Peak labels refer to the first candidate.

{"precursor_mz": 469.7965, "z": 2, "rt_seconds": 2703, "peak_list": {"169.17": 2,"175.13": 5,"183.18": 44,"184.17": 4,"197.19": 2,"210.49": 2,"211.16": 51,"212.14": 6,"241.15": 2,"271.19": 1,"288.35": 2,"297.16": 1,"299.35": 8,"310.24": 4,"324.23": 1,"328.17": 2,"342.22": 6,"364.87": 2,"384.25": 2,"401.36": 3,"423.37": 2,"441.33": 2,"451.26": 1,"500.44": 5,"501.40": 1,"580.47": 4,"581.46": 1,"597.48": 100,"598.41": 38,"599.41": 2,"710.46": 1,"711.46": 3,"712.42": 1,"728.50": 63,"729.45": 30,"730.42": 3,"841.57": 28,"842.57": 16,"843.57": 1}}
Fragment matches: y(1) +R (175.13) | y(3) +II (401.36) | y(4) +V (500.44) | y(5) +P (597.48) | y(5)++ (299.35) | y(6) +M (728.50) | y(6)++ (364.87) | y(7) +L (841.57) | b(2) +PL (211.16) | b(3) +M (342.22) | y(3)-NH3 (384.25) | y(5)-NH3 (580.47) | y(6)-NH3 (711.46) | a(2) (183.18) | y(4) isotope (501.40) | y(5)-NH3 isotope (581.46) | y(5) isotope (598.41) | y(6)-NH3 isotope (712.42) | y(6) isotope (729.45) | y(7) isotope (842.57)
Best match: PLMPVIIR (confidence 99%)
PTMs: none; Calculated monoisotopic mass: 937.5783 Da; Bond coverage: 6 of 7; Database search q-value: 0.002; Neutral mass: 937.578 Da; Order not fixed by the main ion series: none

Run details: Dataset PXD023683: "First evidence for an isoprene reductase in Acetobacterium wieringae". Pooled cell aggregates bead-beaten, 30 kDa filter washed, FASP with DTT/iodoacetamide and trypsin; nanoLC C18 30 min gradient, Orbitrap Fusion Lumos positive ESI data-dependent acquisition, label-free. Sample details: organism: enrichment culture (Acetobacterium wieringae and Comamonas sp.); material: cells; medium: H2/bicarbonate minimal medium; treatment: no isoprene; time: 10 days. The digesting enzyme was trypsin. Data were collected with HCD fragmentation on Orbitrap Fusion Lumos. Fragments were measured at unit resolution, so match them within 0.5 m/z.